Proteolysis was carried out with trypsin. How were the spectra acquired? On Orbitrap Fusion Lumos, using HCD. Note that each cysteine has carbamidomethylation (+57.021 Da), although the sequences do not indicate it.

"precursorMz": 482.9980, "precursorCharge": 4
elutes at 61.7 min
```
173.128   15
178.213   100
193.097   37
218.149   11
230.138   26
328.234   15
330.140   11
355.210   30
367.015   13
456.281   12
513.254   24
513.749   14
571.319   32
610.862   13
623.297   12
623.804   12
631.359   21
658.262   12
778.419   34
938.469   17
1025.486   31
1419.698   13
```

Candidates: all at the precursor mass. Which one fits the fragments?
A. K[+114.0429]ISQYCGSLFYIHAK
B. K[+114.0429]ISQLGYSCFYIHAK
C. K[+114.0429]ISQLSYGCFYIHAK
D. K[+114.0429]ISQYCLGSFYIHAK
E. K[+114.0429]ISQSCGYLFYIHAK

B fits best.

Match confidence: 99%
Assigned peaks:
* 218.149 = y2
* 355.210 = y3
* 631.359 = y5
* 778.419 = y6
* 938.469 = y7
* 1025.486 = y8
* 513.254 = y8²⁺
* 623.297 = y10²⁺
* 571.319 = b4
* 328.234 = a2
* 623.804 = y10²⁺+i